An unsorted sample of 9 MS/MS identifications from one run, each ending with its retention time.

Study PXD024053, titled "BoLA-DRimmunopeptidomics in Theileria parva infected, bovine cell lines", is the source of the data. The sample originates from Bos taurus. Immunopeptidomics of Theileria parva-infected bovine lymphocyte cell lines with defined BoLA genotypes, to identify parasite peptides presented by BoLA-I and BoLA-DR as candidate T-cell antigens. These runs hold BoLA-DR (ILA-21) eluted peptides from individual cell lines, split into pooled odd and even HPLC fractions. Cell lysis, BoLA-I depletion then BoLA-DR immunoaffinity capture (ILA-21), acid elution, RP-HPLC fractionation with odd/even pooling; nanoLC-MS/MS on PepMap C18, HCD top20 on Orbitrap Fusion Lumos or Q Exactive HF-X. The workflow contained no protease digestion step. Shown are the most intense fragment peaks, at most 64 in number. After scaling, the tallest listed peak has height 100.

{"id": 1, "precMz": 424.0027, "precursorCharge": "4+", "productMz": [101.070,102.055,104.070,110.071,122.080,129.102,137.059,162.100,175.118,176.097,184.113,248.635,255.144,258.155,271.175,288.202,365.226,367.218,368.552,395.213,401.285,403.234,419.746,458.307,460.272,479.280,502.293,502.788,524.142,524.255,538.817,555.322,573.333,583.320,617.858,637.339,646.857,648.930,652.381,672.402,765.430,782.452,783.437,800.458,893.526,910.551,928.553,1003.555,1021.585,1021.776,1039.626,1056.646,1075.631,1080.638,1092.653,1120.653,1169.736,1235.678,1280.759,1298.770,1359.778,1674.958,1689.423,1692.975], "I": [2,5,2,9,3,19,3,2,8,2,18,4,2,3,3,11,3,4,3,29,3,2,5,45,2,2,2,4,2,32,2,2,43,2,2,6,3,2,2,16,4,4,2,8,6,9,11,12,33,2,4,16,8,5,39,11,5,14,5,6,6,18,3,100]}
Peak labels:
ion	m/z
y(1)	175.118
y(2)	288.202
y(3)	401.285
y(4)	458.307
y(5)	573.333
y(6)	672.402
y(7)	800.458
y(8)	928.553
y(9)	1056.646
y(10)	1169.736
y(11)	1298.770
y(12)^3+	479.280
b(2)	258.155
b(3)	395.213
b(4)	524.255
b(5)	637.339
b(6)	765.430
b(7)	893.526
b(8)	1021.585
b(9)	1120.653
b(10)	1235.678
b(11)^2+	646.857
y(2)-NH3	271.175
y(5)-H2O	555.322
y(7)-H2O	782.452
y(7)-NH3	783.437
y(8)-H2O	910.551
y(9)-NH3	1039.626
y(11)-H2O	1280.759
b(8)-H2O^2+	502.293
b(8)-NH3^2+	502.788
a(3)	367.218
a(9)	1092.653
parent-NH3^4+	419.746
parent	1692.975
immonium Q	101.070
immonium E	102.055
immonium H	110.071
Top hit: RTHEIKKQVDGLIR
Conf.: 0.99
Recorded at 26.8 min

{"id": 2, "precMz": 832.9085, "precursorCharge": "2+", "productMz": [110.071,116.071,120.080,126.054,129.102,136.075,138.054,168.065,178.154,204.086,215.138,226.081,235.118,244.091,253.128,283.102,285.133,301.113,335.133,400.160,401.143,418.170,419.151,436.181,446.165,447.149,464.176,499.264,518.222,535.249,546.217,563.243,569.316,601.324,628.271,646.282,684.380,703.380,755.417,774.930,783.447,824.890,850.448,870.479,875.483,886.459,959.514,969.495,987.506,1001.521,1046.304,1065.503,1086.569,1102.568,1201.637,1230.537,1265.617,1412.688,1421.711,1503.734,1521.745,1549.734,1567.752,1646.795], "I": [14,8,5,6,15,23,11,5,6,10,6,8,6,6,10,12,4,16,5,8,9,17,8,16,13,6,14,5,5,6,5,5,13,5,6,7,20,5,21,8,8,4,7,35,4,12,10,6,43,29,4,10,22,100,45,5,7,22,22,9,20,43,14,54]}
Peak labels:
ion	m/z
y(1)	116.071
y(2)	253.128
y(4)	499.264
y(6)	684.380
y(7)	783.447
y(8)	870.479
y(9)	1001.521
y(10)	1102.568
y(11)	1201.637
y(11)^2+	601.324
y(13)	1421.711
b(2)	244.091
b(3)	301.113
b(4)	464.176
b(5)	563.243
b(12)	1265.617
b(13)	1412.688
b(14)	1549.734
y(2)-H2O	235.118
b(2)-H2O	226.081
b(3)-H2O	283.102
b(4)-H2O	446.165
b(4)-NH3	447.149
b(5)-NH3	546.217
b(6)-H2O	646.282
a(4)	436.181
a(5)	535.249
a(14)	1521.745
int FH	285.133
int NGY	335.133
immonium H	110.071
immonium F	120.080
immonium Y	136.075
Top hit: ENGYVTMSVGKVFHP
Conf.: 0.99
Recorded at 52.9 min

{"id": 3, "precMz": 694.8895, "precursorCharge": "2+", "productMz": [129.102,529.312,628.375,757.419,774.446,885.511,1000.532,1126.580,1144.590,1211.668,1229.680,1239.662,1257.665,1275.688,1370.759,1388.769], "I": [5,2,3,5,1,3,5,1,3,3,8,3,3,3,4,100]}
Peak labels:
ion	m/z
b(5)	529.312
b(6)	628.375
b(7)	757.419
b(8)	885.511
b(9)	1000.532
b(11)	1144.590
b(12)	1257.665
b(11)-H2O	1126.580
b(12)-H2O	1239.662
a(12)	1229.680
parent	1388.769
Top hit: SSRVVVEKDGSLL
Conf.: 0.99
Recorded at 36.9 min

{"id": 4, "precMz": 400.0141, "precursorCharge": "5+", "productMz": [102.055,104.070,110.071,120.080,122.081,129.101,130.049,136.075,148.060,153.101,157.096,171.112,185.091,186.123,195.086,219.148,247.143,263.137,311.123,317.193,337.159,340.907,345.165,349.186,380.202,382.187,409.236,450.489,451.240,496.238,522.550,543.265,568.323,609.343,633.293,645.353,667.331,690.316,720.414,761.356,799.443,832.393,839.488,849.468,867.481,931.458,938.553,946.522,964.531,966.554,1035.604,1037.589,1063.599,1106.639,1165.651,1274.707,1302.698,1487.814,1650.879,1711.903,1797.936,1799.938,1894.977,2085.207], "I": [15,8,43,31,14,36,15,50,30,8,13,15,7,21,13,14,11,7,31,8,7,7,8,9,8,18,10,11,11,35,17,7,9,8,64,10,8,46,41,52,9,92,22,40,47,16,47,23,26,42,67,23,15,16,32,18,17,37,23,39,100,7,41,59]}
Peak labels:
ion	m/z
y(1)	148.060
y(2)	311.123
y(4)	496.238
y(5)	633.293
y(6)	690.316
y(7)	761.356
y(8)	832.393
y(9)	931.458
y(16)	1797.936
y(17)	1894.977
y(1)-H2O	130.049
b(6)-H2O	609.343
b(8)-NH3^2+	451.240
b(12)-NH3^2+	645.353
a(2)	171.112
int PS-CO	157.096
int PS	185.091
int GK	186.123
int GH	195.086
int FV-CO	219.148
int FV	247.143
int AAGH	337.159
int GKY	349.186
int GHGK	380.202
immonium E	102.055
immonium H	110.071
immonium F	120.080
immonium Y	136.075
Top hit: TPSGKRYKFVAAGHGKYE
Conf.: 0.99
Recorded at 25.1 min

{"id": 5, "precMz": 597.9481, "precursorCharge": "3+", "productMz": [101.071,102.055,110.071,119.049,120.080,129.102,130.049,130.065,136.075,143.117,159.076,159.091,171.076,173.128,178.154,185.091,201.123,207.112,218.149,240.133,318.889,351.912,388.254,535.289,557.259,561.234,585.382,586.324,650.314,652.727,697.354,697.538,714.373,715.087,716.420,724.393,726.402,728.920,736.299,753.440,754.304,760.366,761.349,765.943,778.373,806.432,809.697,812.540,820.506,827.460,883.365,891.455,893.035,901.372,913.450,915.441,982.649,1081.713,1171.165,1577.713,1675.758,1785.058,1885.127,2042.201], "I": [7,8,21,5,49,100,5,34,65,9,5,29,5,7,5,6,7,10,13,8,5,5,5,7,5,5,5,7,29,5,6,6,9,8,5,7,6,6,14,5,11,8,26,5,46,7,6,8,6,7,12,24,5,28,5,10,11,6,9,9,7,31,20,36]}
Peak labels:
ion	m/z
y(2)	218.149
y(4)	388.254
y(5)	535.289
y(6)	650.314
y(7)	778.373
y(8)	891.455
b(6)	754.304
b(7)	901.372
y(2)-NH3	201.123
y(7)-CH4SO	714.373
y(7)-H2O	760.366
y(7)-NH3	761.349
y(8)-CH4SO	827.460
b(2)-H2O	240.133
b(6)-H2O	736.299
b(7)-H2O	883.365
a(1)	102.055
immonium Q	101.071
immonium F	120.080
immonium Y	136.075
Top hit: EKDMYSFLQDM[Oxidation]GLKA
Conf.: 0.99
Recorded at 57.1 min

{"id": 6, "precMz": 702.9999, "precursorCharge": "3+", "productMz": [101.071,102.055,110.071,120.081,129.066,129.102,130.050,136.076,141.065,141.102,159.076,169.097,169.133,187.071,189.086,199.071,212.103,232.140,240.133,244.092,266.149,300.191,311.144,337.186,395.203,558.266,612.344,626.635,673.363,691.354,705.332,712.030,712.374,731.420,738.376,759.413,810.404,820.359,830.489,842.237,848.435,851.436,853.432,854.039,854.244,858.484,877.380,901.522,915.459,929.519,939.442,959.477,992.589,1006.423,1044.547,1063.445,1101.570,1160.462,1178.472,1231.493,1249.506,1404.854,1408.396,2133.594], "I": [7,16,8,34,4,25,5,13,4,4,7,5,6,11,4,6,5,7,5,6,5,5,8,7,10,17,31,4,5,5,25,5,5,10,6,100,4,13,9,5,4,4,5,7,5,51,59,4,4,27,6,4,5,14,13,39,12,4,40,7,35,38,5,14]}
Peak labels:
ion	m/z
y(2)	232.140
y(3)	395.203
y(4)	558.266
y(5)	705.332
y(6)	820.359
y(7)	877.380
y(8)	1006.423
y(9)	1063.445
y(10)	1178.472
y(11)	1249.506
b(6)	612.344
b(7)	759.413
b(8)	858.484
b(9)	929.519
b(10)	1044.547
b(11)	1101.570
y(10)-H2O	1160.462
y(11)-H2O	1231.493
a(7)	731.420
a(8)	830.489
a(9)	901.522
int AD-CO	159.076
int AD	187.071
int ST	189.086
int ADG	244.092
immonium E	102.055
immonium F	120.081
immonium Y	136.076
Top hit: RPVSTAFVADGEGDFYYGR
Conf.: 0.99
Recorded at 51.0 min

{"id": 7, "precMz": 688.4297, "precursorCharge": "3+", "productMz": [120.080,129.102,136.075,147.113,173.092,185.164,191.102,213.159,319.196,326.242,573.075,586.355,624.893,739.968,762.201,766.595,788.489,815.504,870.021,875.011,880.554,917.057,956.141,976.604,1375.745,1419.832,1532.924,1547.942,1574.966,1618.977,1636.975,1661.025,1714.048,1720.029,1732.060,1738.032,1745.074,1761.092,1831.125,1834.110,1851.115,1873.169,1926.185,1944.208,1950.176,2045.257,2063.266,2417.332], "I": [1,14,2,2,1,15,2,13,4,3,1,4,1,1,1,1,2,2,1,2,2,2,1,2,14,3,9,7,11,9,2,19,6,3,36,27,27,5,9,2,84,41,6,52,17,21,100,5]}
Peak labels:
ion	m/z
y(2)	191.102
y(3)	319.196
y(6)	586.355
y(15)	1738.032
y(16)	1851.115
y(17)	1950.176
b(2)	213.159
b(3)	326.242
b(10)^2+	624.893
b(13)	1574.966
b(15)	1745.074
b(16)	1873.169
b(17)	1944.208
y(2)-H2O	173.092
y(15)-H2O	1720.029
y(16)-H2O^2+	917.057
b(17)-H2O	1926.185
a(2)	185.164
parent	2063.266
immonium F	120.080
immonium Y	136.075
Top hit: IVLYFKLRSKKTPAVKAT
Conf.: 0.99
Recorded at 34.4 min

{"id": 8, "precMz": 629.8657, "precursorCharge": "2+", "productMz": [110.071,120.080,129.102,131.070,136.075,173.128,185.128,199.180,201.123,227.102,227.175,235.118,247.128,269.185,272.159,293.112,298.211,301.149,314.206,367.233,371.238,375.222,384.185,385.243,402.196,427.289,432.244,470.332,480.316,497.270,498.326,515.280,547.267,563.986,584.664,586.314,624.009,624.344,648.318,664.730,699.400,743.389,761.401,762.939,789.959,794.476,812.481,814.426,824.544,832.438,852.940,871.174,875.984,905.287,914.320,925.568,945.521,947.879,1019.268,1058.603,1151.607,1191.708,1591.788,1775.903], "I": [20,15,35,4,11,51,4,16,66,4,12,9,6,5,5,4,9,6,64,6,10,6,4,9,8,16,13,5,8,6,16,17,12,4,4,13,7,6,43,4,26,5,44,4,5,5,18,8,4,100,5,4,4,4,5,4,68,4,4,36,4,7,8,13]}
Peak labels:
ion	m/z
y(2)	247.128
y(3)	375.222
y(4)	432.244
y(5)	547.267
y(6)	648.318
y(7)	761.401
y(8)	832.438
y(9)	945.521
y(10)	1058.603
b(2)	201.123
b(3)	314.206
b(4)	427.289
b(5)	498.326
y(7)-H2O	743.389
y(8)-H2O	814.426
b(5)-H2O	480.316
a(2)	173.128
a(5)	470.332
int IA	185.128
int II-CO	199.180
int II	227.175
int IIA	298.211
int DGK	301.149
int TDGK	402.196
Top hit: SIIIALTDGKLD
Conf.: 0.99
Recorded at 66.0 min

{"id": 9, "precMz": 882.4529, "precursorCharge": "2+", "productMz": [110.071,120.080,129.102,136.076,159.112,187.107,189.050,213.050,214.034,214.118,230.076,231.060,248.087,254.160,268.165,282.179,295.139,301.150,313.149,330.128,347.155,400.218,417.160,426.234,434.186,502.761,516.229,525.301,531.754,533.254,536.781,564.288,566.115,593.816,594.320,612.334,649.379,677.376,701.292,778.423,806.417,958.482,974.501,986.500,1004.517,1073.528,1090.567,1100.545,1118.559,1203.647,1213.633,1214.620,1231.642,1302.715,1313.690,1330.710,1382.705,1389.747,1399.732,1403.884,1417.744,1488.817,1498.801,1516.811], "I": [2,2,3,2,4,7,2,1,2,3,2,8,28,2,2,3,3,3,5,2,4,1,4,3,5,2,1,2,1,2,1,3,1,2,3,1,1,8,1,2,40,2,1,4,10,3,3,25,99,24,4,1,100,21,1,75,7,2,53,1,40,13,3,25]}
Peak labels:
ion	m/z
y(2)	248.087
y(3)	347.155
y(4)	434.186
y(5)	533.254
y(9)	958.482
b(2)	254.160
b(4)	564.288
b(5)	677.376
b(6)	806.417
b(8)	1004.517
b(8)^2+	502.761
b(9)	1118.559
b(10)	1231.642
b(11)	1330.710
b(12)	1417.744
b(13)	1516.811
y(2)-H2O	230.076
y(2)-NH3	231.060
y(3)-NH3	330.128
y(4)-NH3	417.160
y(5)-NH3	516.229
b(8)-H2O	986.500
b(9)-H2O	1100.545
b(10)-H2O	1213.633
b(10)-NH3	1214.620
b(11)-NH3	1313.690
b(12)-H2O	1399.732
b(13)-H2O	1498.801
a(5)	649.379
a(6)	778.423
a(9)	1090.567
a(10)	1203.647
a(11)	1302.715
a(12)	1389.747
a(13)	1488.817
int VS-CO	159.112
int VS	187.107
int VN	214.118
int PTN-H2O	295.139
int SVN	301.150
int PTN	313.149
int VSVN	400.218
int PTNI	426.234
int PTNIV	525.301
int PTNIVS	612.334
immonium F	120.080
immonium Y	136.076
Top hit: RPFYIEPTNIVSVND
Conf.: 0.99
Recorded at 61.8 min